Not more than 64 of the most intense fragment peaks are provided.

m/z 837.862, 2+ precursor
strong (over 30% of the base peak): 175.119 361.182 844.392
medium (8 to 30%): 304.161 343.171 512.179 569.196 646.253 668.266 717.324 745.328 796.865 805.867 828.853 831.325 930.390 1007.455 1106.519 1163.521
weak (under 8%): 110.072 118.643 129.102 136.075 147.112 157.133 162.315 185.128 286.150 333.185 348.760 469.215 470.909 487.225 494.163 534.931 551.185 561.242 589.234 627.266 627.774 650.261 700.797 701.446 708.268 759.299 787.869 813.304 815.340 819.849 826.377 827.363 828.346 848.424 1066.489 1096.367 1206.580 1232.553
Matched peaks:
- 175.119: y_1 +R
- 304.161: y_2 +E
- 361.182: y_3 +G
- 512.179: y_4 +C(triox)
- 569.196: y_5 +G
- 668.266: y_6 +V
- 831.325: y_7 +Y
- 930.390: y_8 +V
- 589.234: b_5
- 646.253: b_6 +G
- 745.328: b_7 +V
- 844.392: b_8 +V
- 1007.455: b_9 +Y
- 1106.519: b_10 +V
- 286.150: y_2-H2O
- 343.171: y_3-H2O
- 494.163: y_4-H2O
- 551.185: y_5-H2O
- 650.261: y_6-H2O
- 826.377: b_8-H2O
- 827.363: b_8-NH3
- 561.242: a_5
- 717.324: a_7
- 828.853: parent-H2O^2+
- 110.072: immonium H
- 136.075: immonium Y
Best hit: YSNSHGVVYVGC(triox)GER (high, 90%)
Explained intensity: 74%
Bond coverage: 10 of 14
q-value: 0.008
Observed mass: 1673.709 Da
Order not shown by the fragments: Y1-H5

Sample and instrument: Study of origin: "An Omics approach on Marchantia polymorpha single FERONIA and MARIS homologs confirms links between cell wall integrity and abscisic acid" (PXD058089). Organism: Marchantia polymorpha. Conditions of this sample: run type: fraction series; material: thallus with rhizoids; pooled conditions: Tak-1, Tak-2, Mpfer-1, Mpmri-1; extract: strong cation exchange fractionation; fraction: SCX fraction 7. Proteolytic enzyme: trypsin. Acquisition details: instrument Q Exactive Plus, fragmentation HCD.